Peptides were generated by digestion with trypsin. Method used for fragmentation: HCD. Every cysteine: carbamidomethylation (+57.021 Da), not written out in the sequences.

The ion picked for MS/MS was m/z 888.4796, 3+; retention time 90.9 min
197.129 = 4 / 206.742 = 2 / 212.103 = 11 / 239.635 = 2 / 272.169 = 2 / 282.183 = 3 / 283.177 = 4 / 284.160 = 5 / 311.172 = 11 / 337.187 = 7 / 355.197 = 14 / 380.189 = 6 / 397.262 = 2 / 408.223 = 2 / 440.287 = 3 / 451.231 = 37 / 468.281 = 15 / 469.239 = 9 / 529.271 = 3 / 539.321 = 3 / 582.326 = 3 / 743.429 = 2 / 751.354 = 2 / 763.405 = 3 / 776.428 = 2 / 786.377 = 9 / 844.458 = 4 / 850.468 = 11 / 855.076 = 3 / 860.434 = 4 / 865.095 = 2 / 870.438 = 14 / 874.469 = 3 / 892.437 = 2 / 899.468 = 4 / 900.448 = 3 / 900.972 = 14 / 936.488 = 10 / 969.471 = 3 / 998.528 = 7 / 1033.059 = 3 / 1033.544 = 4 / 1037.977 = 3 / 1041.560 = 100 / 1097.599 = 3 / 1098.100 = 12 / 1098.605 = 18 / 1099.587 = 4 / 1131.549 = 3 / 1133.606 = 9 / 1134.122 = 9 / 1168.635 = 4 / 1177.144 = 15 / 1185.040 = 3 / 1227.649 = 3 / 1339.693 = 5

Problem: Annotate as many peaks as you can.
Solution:
* 1041.560 = y(22) 2+
* 451.231 = b(5)-H2O
* 1098.605 = y(23) 2+ isotope
* 1177.144 = y(25) 2+
* 468.281 = int PVSAL
* 900.972 = y(19) 2+
* 355.197 = int PVSA
* 1098.100 = y(23) 2+
* 311.172 = b(3)
* 850.468 = y(27) 3+
* 212.103 = b(2)
* 936.488 = y(20) 2+
* 469.239 = b(5)
* 786.377 = y(8)
* 998.528 = y(10)
* 380.189 = b(4)-H2O
* 284.160 = int PVS
* 1339.693 = y(15)
* 1168.635 = y(12)
* 197.129 = int PV
* 283.177 = a(3)
* 899.468 = y(9)
* 582.326 = b(6)
* 282.183 = int ALP
* 529.271 = y(5)
* 1097.599 = y(11)

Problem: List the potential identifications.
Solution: [Carbamyl]-APVSALPLAPNHLGGGAVVLGAESHASK
Certainty: firm, 99%
Next best: none close